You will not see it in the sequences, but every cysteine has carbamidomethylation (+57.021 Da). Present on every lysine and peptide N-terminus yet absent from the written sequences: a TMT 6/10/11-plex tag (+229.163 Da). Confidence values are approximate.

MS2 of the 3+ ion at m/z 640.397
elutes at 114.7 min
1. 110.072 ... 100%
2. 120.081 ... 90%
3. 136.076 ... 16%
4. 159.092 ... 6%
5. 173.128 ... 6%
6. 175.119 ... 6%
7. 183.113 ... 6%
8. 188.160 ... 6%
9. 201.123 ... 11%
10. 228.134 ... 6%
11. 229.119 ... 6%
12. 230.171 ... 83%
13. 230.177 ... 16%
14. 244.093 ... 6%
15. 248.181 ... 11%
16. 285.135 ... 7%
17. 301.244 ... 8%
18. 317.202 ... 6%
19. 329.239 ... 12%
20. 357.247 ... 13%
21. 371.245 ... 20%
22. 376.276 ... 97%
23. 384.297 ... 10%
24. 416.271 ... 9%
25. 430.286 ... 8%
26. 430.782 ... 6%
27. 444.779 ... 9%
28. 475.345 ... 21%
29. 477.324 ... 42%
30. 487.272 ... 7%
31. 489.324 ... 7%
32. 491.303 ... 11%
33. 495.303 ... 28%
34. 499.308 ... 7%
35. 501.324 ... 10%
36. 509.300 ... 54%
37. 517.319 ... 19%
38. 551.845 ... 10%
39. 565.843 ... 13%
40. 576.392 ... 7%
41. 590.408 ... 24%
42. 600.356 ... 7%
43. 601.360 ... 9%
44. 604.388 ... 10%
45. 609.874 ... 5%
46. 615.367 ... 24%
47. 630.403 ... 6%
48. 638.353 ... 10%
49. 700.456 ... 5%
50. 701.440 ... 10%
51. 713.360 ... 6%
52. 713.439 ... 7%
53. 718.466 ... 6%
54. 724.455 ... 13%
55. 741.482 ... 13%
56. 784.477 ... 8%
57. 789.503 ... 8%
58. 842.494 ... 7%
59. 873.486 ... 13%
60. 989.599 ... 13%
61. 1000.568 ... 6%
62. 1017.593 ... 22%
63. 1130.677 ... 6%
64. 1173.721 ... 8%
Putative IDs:
1. RLLEFELAQLTK - 0.99
Mods: only the fixed ones; Chemical formula: C83[13C]8H153N19[15N]2O23; Theoretical neutral mass: 1918.1657 Da; Bonds covered: 8 of 11; Protein match: Rho-associated protein kinase 1 (ROCK1, Q13464); Residues: 819-830
Peaks accounted for: 120.081 = imm(F), 230.171 = intact tag, 371.245 = b4++, 376.276 = y1, 444.779 = b5++, 477.324 = y2, 509.300 = b6++, 565.843 = b7++, 590.408 = y3, 601.360 = b8++, 700.456 = y4-H2O, 701.440 = y4-NH3, 718.466 = y4, 724.455 = b4-NH3, 741.482 = b4, 789.503 = y5, 989.599 = a6, 1000.568 = b6-NH3, 1017.593 = b6, 1130.677 = b7

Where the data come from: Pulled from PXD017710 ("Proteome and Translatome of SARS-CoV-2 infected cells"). Material from Homo sapiens was analysed. Proteolysis was carried out with trypsin. Fragment spectra were generated by HCD and measured on Q Exactive HF.